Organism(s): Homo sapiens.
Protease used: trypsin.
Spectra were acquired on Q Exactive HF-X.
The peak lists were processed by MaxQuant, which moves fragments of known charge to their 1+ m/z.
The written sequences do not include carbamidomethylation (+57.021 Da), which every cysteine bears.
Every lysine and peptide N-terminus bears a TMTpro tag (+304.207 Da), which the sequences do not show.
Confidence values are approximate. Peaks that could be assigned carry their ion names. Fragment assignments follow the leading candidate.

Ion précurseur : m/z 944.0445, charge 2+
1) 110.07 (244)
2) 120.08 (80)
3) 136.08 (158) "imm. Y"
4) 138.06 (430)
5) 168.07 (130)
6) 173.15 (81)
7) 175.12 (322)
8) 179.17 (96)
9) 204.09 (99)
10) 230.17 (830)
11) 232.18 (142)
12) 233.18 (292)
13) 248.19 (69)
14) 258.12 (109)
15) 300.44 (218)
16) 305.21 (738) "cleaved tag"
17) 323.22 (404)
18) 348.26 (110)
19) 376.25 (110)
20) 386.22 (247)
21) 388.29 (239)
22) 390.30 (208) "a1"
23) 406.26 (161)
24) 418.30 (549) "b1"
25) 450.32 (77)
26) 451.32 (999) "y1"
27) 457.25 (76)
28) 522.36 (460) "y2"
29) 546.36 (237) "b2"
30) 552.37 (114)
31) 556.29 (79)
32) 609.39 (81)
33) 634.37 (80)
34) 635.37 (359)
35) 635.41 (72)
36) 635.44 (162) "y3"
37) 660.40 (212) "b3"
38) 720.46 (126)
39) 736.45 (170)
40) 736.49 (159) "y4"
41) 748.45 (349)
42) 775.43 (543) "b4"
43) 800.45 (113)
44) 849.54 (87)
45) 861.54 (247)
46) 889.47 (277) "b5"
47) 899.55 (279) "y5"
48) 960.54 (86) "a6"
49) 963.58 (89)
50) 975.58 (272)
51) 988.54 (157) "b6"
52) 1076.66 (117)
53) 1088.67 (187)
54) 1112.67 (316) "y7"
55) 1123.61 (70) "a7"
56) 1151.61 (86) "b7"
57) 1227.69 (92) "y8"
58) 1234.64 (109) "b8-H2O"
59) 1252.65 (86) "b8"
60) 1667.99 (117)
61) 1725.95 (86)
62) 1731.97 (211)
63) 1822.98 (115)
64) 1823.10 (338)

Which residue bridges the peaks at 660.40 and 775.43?
It works out to 115.03, which fits asparagine (N) with deamidation (residue mass 115.03).

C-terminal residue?
Residue: lysine (K).

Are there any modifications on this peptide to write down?
Yes. On the peptide: deamidation on N4.

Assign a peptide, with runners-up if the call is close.
LQNN[Deamidated]NVYTIAK (confident)